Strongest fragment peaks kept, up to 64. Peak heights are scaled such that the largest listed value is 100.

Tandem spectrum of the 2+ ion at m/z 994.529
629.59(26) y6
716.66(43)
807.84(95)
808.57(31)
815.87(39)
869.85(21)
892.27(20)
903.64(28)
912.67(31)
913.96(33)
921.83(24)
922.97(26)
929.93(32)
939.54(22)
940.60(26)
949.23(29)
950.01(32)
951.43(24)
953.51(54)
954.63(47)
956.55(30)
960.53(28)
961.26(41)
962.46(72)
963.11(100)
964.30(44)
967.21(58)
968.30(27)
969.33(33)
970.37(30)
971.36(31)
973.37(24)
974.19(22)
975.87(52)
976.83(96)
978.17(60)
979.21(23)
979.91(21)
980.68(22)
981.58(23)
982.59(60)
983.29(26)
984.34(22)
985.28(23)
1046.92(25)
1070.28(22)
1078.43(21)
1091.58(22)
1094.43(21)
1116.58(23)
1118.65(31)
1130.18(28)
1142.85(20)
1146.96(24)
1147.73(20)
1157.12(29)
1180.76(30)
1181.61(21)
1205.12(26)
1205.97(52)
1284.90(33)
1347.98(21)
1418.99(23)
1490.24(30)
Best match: VQASIAANTW(diox)VVSGPVQTK
Probability correct: 35%
Alternative assignments: nothing close
Neutral mass: 1987.043 Da

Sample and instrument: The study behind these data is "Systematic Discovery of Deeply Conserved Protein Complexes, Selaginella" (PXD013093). Sample source (organism): Selaginella moellendorffii. Sample details: run type: fraction series; material: green tissue; extract: native protein extract, size exclusion chromatography; fraction: SEC fraction 20. Protease: trypsin. The data come from Orbitrap Fusion Lumos. Fragment masses are of low resolution, good to about 0.5 m/z.